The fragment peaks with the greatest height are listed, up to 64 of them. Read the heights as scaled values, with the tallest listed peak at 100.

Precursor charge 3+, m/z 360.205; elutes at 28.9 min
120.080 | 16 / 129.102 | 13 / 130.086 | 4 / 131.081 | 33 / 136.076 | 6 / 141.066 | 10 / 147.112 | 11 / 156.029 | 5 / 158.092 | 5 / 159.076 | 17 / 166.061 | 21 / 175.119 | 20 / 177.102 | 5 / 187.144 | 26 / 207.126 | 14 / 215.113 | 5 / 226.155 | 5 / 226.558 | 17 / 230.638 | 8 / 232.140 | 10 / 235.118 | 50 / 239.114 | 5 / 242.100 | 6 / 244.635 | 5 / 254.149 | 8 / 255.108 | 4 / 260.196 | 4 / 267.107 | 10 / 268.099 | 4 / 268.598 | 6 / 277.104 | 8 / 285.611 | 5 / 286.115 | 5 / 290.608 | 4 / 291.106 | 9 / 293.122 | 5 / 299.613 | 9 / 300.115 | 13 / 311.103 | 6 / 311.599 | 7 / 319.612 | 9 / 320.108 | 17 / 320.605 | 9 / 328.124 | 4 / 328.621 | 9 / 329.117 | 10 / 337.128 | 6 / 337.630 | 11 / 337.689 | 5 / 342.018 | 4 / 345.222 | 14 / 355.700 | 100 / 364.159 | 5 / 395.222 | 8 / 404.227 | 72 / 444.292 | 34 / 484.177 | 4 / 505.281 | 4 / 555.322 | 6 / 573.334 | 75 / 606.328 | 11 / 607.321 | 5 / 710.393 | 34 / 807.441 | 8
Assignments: a2 at 131.081; b2-H2O at 141.066; y1-NH3 at 158.092; b2 at 159.076; y1 at 175.119; y2-NH3 at 215.113; y2 at 232.140; internal-PH at 235.118; internal-HE-CO at 239.114; b5-H2O²⁺ at 244.635; b3-H2O at 254.149; internal-HE at 267.107; y3 at 345.222; y6²⁺ at 355.700; internal-PHE at 364.159; y7-H2O²⁺ at 395.222; y7²⁺ at 404.227; y4 at 444.292; y5-H2O at 555.322; y5 at 573.334; y6 at 710.393; y7 at 807.441
Possible peptides:
1. GTIPHEVIGR (0.99)
Formula: C47H79N15O14
Explained intensity: 60%
Bonds covered: 8 of 9
Neutral mass: 1077.593 Da
Order not shown by the fragments: G1-T2

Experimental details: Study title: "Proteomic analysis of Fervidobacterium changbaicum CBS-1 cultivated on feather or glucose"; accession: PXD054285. Sample organism: Fervidobacterium changbaicum. The sample: strain: CBS-1; genome: CP026721. Digest: trypsin. The peptides were measured on Orbitrap Exploris 480.